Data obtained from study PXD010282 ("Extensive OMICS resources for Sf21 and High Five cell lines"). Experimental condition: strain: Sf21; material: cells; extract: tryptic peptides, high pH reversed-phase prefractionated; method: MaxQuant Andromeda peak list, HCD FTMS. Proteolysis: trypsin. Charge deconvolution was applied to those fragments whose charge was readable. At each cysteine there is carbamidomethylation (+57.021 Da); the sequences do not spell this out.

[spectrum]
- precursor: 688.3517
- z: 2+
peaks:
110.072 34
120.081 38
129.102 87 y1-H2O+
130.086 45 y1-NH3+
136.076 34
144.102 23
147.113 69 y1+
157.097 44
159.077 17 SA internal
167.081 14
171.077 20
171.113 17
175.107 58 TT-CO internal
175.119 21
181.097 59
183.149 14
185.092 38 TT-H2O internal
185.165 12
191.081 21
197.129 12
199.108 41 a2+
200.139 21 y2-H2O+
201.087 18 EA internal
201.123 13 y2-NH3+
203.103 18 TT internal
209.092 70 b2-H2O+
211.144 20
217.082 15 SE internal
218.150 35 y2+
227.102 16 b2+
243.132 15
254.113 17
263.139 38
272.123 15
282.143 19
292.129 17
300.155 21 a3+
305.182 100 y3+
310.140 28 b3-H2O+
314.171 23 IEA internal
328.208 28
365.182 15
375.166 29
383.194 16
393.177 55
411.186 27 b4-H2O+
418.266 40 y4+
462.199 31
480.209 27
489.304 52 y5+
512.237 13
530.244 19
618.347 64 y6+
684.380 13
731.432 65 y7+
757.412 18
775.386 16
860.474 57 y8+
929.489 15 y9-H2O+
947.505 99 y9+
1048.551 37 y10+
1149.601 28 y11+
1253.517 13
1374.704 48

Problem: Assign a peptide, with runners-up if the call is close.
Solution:
* EPTTSEIEALSAK, 99%

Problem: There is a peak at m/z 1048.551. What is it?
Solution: That peak, m/z 1048.551, is y10+: the last 10 residues (TSEIEALSAK), charge 1+.

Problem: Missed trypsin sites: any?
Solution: Zero missed sites.

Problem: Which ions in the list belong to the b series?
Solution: b2.